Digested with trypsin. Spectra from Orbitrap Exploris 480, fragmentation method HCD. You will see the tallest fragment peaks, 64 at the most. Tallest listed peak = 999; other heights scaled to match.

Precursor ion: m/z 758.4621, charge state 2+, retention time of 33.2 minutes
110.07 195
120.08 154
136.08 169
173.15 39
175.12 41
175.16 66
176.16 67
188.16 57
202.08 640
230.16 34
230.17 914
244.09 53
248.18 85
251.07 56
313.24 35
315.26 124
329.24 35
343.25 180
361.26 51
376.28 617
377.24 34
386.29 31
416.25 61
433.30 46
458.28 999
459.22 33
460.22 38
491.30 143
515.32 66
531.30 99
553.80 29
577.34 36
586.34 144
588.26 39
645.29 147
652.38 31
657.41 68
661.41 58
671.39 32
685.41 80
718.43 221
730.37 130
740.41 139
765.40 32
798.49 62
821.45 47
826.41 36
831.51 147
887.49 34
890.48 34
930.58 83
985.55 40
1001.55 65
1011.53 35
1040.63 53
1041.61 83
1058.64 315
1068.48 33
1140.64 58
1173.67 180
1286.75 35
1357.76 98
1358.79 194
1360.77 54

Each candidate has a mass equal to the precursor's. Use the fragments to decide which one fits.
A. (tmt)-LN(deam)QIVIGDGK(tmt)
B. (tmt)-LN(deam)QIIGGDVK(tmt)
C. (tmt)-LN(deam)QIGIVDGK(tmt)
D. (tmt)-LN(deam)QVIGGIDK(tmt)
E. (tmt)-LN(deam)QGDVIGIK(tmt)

D fits best.

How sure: 99%
What each peak is: 230.17 -> whole tag; 244.09 -> int N(deam)Q; 315.26 -> a1; 343.25 -> b1; 376.28 -> y1; 458.28 -> b2; 491.30 -> y2; 586.34 -> b3; 657.41 -> a4; 661.41 -> y4; 685.41 -> b4; 718.43 -> y5; 798.49 -> b5; 831.51 -> y6; 930.58 -> y7; 1040.63 -> y8-H2O; 1041.61 -> y8-NH3; 1058.64 -> y8; 1140.64 -> b9; 1173.67 -> y9